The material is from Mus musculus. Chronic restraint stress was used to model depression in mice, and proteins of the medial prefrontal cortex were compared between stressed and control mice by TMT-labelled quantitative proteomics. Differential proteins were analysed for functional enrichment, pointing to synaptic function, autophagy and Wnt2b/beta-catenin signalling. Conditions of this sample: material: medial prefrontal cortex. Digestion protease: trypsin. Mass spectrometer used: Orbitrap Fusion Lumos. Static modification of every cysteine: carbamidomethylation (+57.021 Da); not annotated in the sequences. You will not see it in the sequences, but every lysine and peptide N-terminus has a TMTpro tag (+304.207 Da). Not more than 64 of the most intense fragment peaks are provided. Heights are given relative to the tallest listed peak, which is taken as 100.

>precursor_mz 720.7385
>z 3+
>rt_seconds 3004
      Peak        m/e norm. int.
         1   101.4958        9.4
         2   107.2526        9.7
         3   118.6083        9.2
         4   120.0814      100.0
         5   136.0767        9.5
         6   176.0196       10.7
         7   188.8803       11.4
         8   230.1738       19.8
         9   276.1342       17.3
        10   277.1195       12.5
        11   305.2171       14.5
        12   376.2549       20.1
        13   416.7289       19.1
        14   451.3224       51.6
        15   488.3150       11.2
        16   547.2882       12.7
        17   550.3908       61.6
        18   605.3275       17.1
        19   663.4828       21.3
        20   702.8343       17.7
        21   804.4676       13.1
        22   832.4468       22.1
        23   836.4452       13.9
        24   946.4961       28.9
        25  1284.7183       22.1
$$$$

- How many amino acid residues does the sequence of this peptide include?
  It has 14 residues.

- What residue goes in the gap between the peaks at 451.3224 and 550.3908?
  The gap comes to 99.0684. The residue that fits is valine (V), residue mass 99.0684.

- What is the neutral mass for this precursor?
  The value is 2159.194 Da, the product of (m/z − 1.00728) and 3.

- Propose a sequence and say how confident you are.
  ADGGNLNFEFQIVK (confident, 99%)

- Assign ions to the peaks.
  120.08 = imm(F), 276.13 = int(FQ), 277.12 = int(FE), 305.22 = tag ion, 376.25 = b1, 451.32 = y1, 550.39 = y2, 605.33 = b4, 663.48 = y3, 832.45 = b6, 946.50 = b7

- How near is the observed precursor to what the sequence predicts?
  Theory gives m/z 720.7363; the error is then +3.0 ppm.

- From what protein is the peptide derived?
  E3 SUMO-protein ligase RanBP2 (Ranbp2, Q9ERU9), residues 1331 to 1344.

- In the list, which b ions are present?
  b1, b4, b6 and b7.

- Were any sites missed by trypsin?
  No missed sites.